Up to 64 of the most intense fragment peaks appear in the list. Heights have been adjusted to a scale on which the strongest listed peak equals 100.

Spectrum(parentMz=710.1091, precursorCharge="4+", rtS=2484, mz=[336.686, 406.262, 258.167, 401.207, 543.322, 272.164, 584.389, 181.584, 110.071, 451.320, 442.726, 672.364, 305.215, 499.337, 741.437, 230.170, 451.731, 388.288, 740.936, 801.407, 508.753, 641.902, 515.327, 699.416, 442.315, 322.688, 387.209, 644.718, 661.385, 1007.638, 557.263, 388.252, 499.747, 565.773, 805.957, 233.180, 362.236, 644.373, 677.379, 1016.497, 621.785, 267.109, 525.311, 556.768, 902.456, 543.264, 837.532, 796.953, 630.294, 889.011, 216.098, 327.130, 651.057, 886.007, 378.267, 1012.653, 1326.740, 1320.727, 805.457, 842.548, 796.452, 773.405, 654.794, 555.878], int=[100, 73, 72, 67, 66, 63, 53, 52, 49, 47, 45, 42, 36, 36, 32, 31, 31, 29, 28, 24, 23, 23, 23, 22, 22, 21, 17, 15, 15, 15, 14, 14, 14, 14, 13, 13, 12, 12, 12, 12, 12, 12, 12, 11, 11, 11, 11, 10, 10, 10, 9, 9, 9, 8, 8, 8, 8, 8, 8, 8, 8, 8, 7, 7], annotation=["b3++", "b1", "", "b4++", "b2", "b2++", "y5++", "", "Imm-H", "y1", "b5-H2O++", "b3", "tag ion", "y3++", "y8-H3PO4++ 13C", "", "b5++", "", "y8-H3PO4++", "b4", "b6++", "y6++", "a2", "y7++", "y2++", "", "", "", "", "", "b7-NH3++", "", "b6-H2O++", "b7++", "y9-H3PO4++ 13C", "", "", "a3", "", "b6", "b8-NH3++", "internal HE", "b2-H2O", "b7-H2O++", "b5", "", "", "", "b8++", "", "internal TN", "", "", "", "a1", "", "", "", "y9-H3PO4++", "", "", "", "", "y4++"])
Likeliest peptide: [TMTpro]-THEETNNET[Phospho]DDGINK[TMTpro]K[TMTpro] - 99%
Mods: a TMTpro tag on the N-terminus, phosphorylation on T9, a TMTpro tag on K15 and a TMTpro tag on K16 | Formula: C97[13C]21H193N26[15N]6O45P | Error: +0.4 ppm | Intensity explained: 71% | Measured neutral mass: 2836.407 Da

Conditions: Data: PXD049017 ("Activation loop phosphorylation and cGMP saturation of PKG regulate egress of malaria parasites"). Sample: Plasmodium falciparum 3D7. The sample: strain: 3D7; material: schizonts; treatment: compound 2 for 2 h then washout for 15 min; extract: phosphopeptides (SMOAC TiO2 and Fe-NTA), high pH reversed-phase fraction; tmt mix: PKG-GFP control, pkg T695A and pkg T695E lines (rapamycin treated), 3 biological x 2 technical replicates; fraction: 4. Protein cleavage by trypsin. Note that the data were acquired on Orbitrap Eclipse with HCD fragmentation.